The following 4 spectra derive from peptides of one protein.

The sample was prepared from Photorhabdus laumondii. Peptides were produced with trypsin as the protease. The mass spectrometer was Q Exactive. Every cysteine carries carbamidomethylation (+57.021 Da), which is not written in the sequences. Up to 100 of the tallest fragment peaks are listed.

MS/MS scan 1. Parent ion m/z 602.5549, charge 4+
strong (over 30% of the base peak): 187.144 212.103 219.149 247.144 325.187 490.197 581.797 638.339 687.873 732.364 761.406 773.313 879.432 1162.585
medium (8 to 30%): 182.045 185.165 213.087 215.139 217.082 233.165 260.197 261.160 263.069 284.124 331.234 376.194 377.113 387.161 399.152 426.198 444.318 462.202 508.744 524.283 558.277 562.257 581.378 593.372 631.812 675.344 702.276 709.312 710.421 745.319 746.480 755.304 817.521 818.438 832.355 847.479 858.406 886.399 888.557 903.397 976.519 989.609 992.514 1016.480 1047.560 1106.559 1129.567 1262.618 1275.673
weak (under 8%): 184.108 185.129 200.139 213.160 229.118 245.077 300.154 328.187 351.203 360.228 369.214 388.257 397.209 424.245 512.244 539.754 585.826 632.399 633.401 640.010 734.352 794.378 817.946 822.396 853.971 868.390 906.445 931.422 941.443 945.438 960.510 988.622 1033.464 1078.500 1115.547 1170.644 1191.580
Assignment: DM[Oxidation]GGLPDALFVIDAEHEHIAIK
Probability correct: 99%
Alternative assignments: none
Marked peaks: 185.13 -> internal-AL; 185.17 -> internal-VI-CO; 213.09 -> internal-PD; 213.16 -> internal-VI; 219.15 -> internal-FV-CO; 229.12 -> internal-ID; 233.17 -> internal-LF-CO; 247.14 -> internal-FV; 260.20 -> y(2); 261.16 -> internal-LF; 263.07 -> b(2); 284.12 -> internal-PDA; 300.15 -> internal-DAL; 325.19 -> internal-GGLP; 328.19 -> internal-VID; 331.23 -> y(3); 360.23 -> internal-LFV; 377.11 -> b(4); 397.21 -> internal-LPDA; 424.25 -> y(7)^2+; 426.20 -> b(5)-CH4SO; 444.32 -> y(4); 462.20 -> a(5); 490.20 -> b(5); 524.28 -> y(9)^2+; 581.38 -> y(5); 581.80 -> y(10)^2+; 638.34 -> y(11)^2+; 640.01 -> y(17)^3+; 687.87 -> y(12)^2+; 702.28 -> b(7); 709.31 -> b(8)-CH4SO; 710.42 -> y(6); 745.32 -> a(8); 755.30 -> b(8)-H2O; 761.41 -> y(13)^2+; 773.31 -> b(8); 817.95 -> y(14)^2+; 818.44 -> y(14)^2+ 13C; 822.40 -> b(9)-CH4SO; 847.48 -> y(7); 858.41 -> a(9); 868.39 -> b(9)-H2O; 886.40 -> b(9); 976.52 -> y(8); 1033.46 -> b(10); 1047.56 -> y(9); 1162.59 -> y(10); 1275.67 -> y(11)

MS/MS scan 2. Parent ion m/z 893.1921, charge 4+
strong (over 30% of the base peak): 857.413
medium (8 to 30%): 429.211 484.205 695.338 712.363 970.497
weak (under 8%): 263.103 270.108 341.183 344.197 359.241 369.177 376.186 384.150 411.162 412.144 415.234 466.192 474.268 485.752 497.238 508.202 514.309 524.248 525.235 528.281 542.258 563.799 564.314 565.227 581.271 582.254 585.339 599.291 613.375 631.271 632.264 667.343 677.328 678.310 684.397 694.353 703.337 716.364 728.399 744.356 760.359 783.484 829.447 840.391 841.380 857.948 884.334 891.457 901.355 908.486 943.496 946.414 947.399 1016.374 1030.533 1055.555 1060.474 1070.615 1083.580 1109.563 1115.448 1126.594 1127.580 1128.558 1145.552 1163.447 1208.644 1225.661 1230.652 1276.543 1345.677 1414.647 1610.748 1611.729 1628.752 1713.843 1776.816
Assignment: EANNLGIPVFAVVDTNSDPDGVDFIIPGNDDAIR
Probability correct: 99%
Alternative assignments: none
Marked peaks: 263.10 -> internal-DF; 270.11 -> internal-PDG; 344.20 -> internal-PVF; 359.24 -> y(3); 369.18 -> internal-PDGV; 376.19 -> internal-DFI; 384.15 -> internal-PGND; 411.16 -> b(4)-H2O; 412.14 -> b(4)-NH3; 415.23 -> internal-PVFA; 429.21 -> y(8)^2+; 474.27 -> y(4); 484.21 -> internal-PDGVD; 485.75 -> y(9)^2+; 514.31 -> internal-PVFAV; 524.25 -> b(5)-H2O; 525.24 -> b(5)-NH3; 542.26 -> b(5); 581.27 -> b(6)-H2O; 582.25 -> b(6)-NH3; 613.38 -> internal-PVFAVV; 631.27 -> internal-PDGVDF; 632.26 -> internal-PDGVDF 13C; 694.35 -> b(7)-H2O; 695.34 -> b(7)-NH3; 703.34 -> y(6); 712.36 -> b(7); 760.36 -> y(7); 840.39 -> y(8)-NH3; 841.38 -> y(8)-NH3 13C; 857.41 -> y(8); 891.46 -> b(9)-NH3; 908.49 -> b(9); 970.50 -> y(9); 1055.56 -> b(10); 1083.58 -> y(10); 1109.56 -> b(11)-NH3; 1126.59 -> b(11); 1127.58 -> b(11) 13C; 1225.66 -> b(12); 1230.65 -> y(11); 1345.68 -> y(12); 1713.84 -> y(16)

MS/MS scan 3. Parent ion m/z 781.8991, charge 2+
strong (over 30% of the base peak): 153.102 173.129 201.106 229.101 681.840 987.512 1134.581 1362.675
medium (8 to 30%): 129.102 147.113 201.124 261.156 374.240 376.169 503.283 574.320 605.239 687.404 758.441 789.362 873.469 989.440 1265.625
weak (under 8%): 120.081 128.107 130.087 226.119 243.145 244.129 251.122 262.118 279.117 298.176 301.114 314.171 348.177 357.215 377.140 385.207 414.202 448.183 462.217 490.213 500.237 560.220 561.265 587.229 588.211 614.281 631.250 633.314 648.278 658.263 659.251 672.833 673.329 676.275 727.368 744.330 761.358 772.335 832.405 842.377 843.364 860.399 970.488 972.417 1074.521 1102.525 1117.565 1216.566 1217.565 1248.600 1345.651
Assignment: TVPMFNDALAELNK
Probability correct: 99%
Alternative assignments: none
Marked peaks: 120.08 -> imm(F); 129.10 -> y(1)-H2O; 130.09 -> y(1)-NH3; 147.11 -> y(1); 173.13 -> a(2); 201.11 -> internal-PM-CO; 201.12 -> b(2); 229.10 -> internal-PM; 243.15 -> y(2)-H2O; 244.13 -> y(2)-NH3; 251.12 -> internal-MF-CO; 261.16 -> y(2); 262.12 -> internal-FN; 279.12 -> internal-MF; 298.18 -> b(3); 301.11 -> internal-NDA; 314.17 -> internal-LAE; 357.22 -> y(3)-NH3; 374.24 -> y(3); 376.17 -> internal-PMF; 377.14 -> internal-FND; 385.21 -> internal-ALAE; 414.20 -> internal-NDAL; 448.18 -> internal-FNDA; 490.21 -> internal-PMFN; 503.28 -> y(4); 574.32 -> y(5); 605.24 -> internal-PMFND; 633.31 -> y(11)^2+; 672.83 -> y(12)-H2O^2+; 673.33 -> y(12)-NH3^2+; 676.28 -> internal-PMFNDA; 681.84 -> y(12)^2+; 687.40 -> y(6); 758.44 -> y(7); 873.47 -> y(8); 970.49 -> y(9)-NH3; 987.51 -> y(9); 1134.58 -> y(10); 1248.60 -> y(11)-NH3; 1265.63 -> y(11); 1345.65 -> y(12)-NH3; 1362.68 -> y(12)

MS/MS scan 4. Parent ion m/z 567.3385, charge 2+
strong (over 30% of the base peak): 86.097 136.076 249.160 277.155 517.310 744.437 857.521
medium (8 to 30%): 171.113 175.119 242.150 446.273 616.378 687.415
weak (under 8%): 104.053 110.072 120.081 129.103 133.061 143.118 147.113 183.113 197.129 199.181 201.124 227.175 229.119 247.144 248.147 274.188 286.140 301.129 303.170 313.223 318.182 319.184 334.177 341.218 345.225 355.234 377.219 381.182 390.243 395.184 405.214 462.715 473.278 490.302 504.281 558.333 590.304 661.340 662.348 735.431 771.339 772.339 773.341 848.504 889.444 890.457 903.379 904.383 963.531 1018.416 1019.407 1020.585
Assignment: LYLGAVATAVR
Probability correct: 99%
Alternative assignments: none
Marked peaks: 86.10 -> imm(L/I); 136.08 -> imm(Y); 143.12 -> internal-LG-CO; 171.11 -> internal-LG; 175.12 -> y(1); 242.15 -> internal-LGA; 249.16 -> a(2); 274.19 -> y(2); 277.16 -> b(2); 334.18 -> internal-YLG; 341.22 -> internal-LGAV; 345.23 -> y(3); 390.24 -> b(3); 405.21 -> internal-YLGA; 446.27 -> y(4); 517.31 -> y(5); 558.33 -> parent-H2O^2+; 616.38 -> y(6); 687.42 -> y(7); 744.44 -> y(8); 857.52 -> y(9); 1020.59 -> y(10)

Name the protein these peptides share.
Small ribosomal subunit protein uS2 (rpsB, Q7N8P7).

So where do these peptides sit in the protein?
TVPMFNDALAELNK (46-59), DMGGLPDALFVIDAEHEHIAIK (153-174), EANNLGIPVFAVVDTNSDPDGVDFIIPGNDDAIR (175-208), LYLGAVATAVR (212-222).

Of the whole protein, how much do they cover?
They cover 81 of 241 residues (34%).